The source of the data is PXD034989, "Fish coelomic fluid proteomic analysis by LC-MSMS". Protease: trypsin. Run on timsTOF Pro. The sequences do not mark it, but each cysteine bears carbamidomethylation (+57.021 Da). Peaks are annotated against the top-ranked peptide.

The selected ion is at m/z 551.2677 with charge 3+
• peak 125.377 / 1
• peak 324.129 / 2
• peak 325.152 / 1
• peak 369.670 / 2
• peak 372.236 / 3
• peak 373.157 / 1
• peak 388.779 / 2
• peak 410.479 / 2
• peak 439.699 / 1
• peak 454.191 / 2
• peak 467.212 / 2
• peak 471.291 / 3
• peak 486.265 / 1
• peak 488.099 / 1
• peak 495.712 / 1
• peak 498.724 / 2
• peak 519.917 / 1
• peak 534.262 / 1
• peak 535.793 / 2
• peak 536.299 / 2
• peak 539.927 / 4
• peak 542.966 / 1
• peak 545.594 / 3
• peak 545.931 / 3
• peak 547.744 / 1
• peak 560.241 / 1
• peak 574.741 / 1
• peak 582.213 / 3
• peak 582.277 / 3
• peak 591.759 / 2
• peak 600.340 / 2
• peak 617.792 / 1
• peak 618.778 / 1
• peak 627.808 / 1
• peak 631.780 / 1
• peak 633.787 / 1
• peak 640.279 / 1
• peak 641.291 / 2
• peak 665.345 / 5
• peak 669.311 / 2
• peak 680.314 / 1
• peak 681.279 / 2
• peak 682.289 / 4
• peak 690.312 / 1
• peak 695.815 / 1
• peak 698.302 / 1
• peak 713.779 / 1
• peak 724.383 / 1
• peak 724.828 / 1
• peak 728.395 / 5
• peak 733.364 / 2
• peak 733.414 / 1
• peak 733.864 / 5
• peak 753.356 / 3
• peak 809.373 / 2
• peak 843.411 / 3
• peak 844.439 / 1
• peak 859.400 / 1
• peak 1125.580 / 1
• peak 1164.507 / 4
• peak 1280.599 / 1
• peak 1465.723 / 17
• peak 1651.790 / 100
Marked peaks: 471.291 (y5); 600.340 (y6 +E); 728.395 (y7 +Q); 843.411 (y8 +D); 486.265 (y9++ +K); 535.793 (y10++ +V); 1465.723 (y13 +HEE); 733.364 (y13++); 324.129 (b3 +GEH); 582.213 (b5 +EE); 681.279 (b6 +V); 809.373 (b7 +K); 724.828 (b13++); 753.356 (b14++ +G); 454.191 (b8-NH3++); 631.780 (b11-H2O++); 680.314 (b12-H2O++); 545.594 (precursor-NH3+++); 1651.790 (precursor); 536.299 (y10++ M+1); 545.931 (precursor-NH3+++ M+1)
Peptide call: GEHEEVKDQEVPAGK (very strong, 99%)
Modifications: none
Calculated monoisotopic mass: 1650.7849 Da
Mass error: -2.2 ppm
Share of listed intensity explained: 68%
Cleavages seen: 10 of 14
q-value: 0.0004
Precursor neutral mass: 1650.781 Da
Order taken from the database: G1-E2, V11-A13